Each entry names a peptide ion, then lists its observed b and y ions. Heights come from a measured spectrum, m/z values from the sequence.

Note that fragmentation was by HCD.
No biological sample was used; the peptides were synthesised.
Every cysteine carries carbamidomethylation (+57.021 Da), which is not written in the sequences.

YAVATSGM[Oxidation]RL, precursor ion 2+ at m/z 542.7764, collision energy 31
132.102 3 = y1 / 235.108 100 = b2 / 334.176 20 = b3 /
340.673 4 = y6++ / 405.213 4 = b4 / 492.260 14 = y4 /
579.292 31 = y5 / 680.340 59 = y6 / 751.377 72 = y7 /
850.445 42 = y8 / 921.482 13 = y9

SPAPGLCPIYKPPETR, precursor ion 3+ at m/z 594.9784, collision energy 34
175.119 19 = y1 / 185.092 73 = b2 / 256.129 31 = b3 /
276.167 29 = y2 / 300.161 22 = y5++ / 353.182 2 = b4 /
502.262 12 = y4 / 523.287 2 = b6 / 550.809 19 = y9++ /
599.315 100 = y5 / 630.824 22 = y10++ / 683.318 4 = b7 /
687.366 6 = y11++ / 715.877 29 = y12++ / 727.410 20 = y6 /
754.384 2 = b14++ / 764.403 85 = y13++ / 799.922 19 = y14++ /
848.448 3 = y15++ / 890.473 26 = y7 / 893.455 3 = b9 /
1003.557 8 = y8 / 1100.610 63 = y9 / 1260.641 7 = y10

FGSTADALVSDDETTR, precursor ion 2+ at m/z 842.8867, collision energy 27
175.119 2 = y1 / 205.097 7 = b2 / 276.167 2 = y2 /
292.129 6 = b3 / 377.214 4 = y3 / 393.177 3 = b4 /
464.214 5 = b5 / 506.257 6 = y4 / 579.241 10 = b6 /
621.284 10 = y5 / 650.278 9 = b7 / 697.326 2 = y13++ /
736.311 14 = y6 / 763.362 13 = b8 / 823.343 100 = y7 /
862.430 9 = b9 / 922.411 86 = y8 / 1035.495 50 = y9 /
1106.532 31 = y10 / 1221.559 44 = y11 / 1292.596 19 = y12 /
1393.644 4 = y13 / 1480.676 2 = y14 / 1537.698 1 = y15

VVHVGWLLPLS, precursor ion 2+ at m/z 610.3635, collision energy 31
106.050 3 = y1 / 110.071 2 = Imm-H / 219.134 8 = y2 /
316.187 100 = y3 / 336.203 14 = b3 / 396.232 3 = b7++ /
429.271 6 = y4 / 435.271 11 = b4 / 452.774 7 = b8++ /
492.293 6 = b5 / 501.300 8 = b9++ / 678.372 18 = b6 /
791.456 55 = b7 / 904.540 78 = b8

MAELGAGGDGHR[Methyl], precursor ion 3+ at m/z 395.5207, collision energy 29
163.600 1 = y2++ / 189.135 22 = y1 / 192.111 10 = y3++ /
203.085 37 = b2 / 249.625 5 = y4++ / 278.135 12 = y5++ /
306.646 43 = y6++ / 326.194 5 = y2 / 332.127 21 = b3 /
342.165 27 = y7++ / 370.675 35 = y8++ / 383.215 53 = y3 /
427.217 23 = y9++ / 491.739 2 = y10++ / 498.242 15 = y4 /
502.233 3 = b5 / 555.263 26 = y5 / 612.285 100 = y6 /
683.322 27 = y7 / 740.343 93 = y8 / 853.427 14 = y9

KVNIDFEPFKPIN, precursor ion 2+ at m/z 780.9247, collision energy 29
228.171 8 = b2 / 246.145 6 = y2 / 342.214 7 = b3 /
343.198 100 = y3 / 455.298 13 = b4 / 471.293 21 = y4 /
570.325 24 = b5 / 658.356 23 = b11++ / 714.898 16 = b12++ /
715.414 56 = y6 / 717.393 10 = b6 / 844.456 9 = y7 /
846.436 70 = b7 / 991.525 9 = y8 / 1090.557 26 = b9 /
1106.552 16 = y9 / 1218.652 45 = b10 / 1333.679 13 = y11

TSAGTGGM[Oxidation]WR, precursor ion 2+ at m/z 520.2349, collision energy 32
175.119 17 = y1 / 189.087 59 = b2 / 260.124 4 = b3 /
311.642 3 = y5++ / 317.146 8 = b4 / 361.198 10 = y2 /
362.166 9 = y6++ / 390.677 2 = y7++ / 418.193 1 = b5 /
508.234 5 = y3 / 565.255 24 = y4 / 622.277 91 = y5 /
723.324 37 = y6 / 780.346 100 = y7 / 851.383 73 = y8 /
938.415 12 = y9

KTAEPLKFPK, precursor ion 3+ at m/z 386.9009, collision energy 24
147.113 13 = y1 / 230.150 2 = b2 / 244.166 19 = y2 /
260.168 5 = y4++ / 264.145 2 = b5++ / 301.187 3 = b3 /
365.237 68 = y6++ / 391.234 24 = y3 / 429.758 4 = y7++ /
430.230 23 = b4 / 458.269 8 = b8++ / 465.276 16 = y8++ /
506.795 17 = b9++ / 515.800 100 = y9++ / 519.329 25 = y4 /
527.282 11 = b5 / 632.413 6 = y5 / 640.366 6 = b6 /
729.466 23 = y6 / 768.461 2 = b7 / 858.508 4 = y7

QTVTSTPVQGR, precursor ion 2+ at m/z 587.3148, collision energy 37
175.119 10 = y1 / 230.114 17 = b2 / 232.140 9 = y2 /
278.664 8 = y5++ / 329.182 6 = b3 / 360.199 9 = y3 /
430.230 1 = b4 / 459.267 6 = y4 / 556.320 100 = y5 /
657.368 30 = y6 / 744.400 68 = y7 / 845.448 98 = y8 /
944.516 62 = y9 / 1045.564 11 = y10

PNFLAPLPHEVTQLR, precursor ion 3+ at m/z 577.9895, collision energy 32
175.119 11 = y1 / 212.103 52 = b2 / 288.203 4 = y2 /
359.171 25 = b3 / 416.262 2 = y3 / 441.743 21 = y7++ /
472.255 7 = b4 / 490.270 100 = y8++ / 494.274 2 = b9++ /
517.309 8 = y4 / 543.293 9 = b5 / 546.812 4 = y9++ /
595.338 47 = y10++ / 616.378 14 = y5 / 630.857 47 = y11++ /
640.345 3 = b6 / 687.399 13 = y12++ / 745.420 27 = y6 /
753.429 11 = b7 / 760.933 21 = y13++ / 817.954 10 = y14++ /
850.482 2 = b8 / 882.479 16 = y7 / 979.532 48 = y8 /
1092.616 5 = y9 / 1189.669 22 = y10 / 1260.706 6 = y11 /
1373.790 2 = y12

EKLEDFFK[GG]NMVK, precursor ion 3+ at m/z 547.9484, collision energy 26
147.113 83 = y1 / 246.181 40 = y2 / 258.145 6 = b2 /
367.205 19 = y5++ / 377.222 10 = y3 / 440.739 31 = y6++ /
491.265 60 = y4 / 514.273 56 = y7++ / 571.787 16 = y8++ /
576.290 7 = b8++ / 615.298 39 = b5 / 636.308 13 = y9++ /
692.850 47 = y10++ / 698.832 15 = b10++ / 733.403 100 = y5 /
748.366 17 = b11++ / 762.367 36 = b6 / 880.471 33 = y6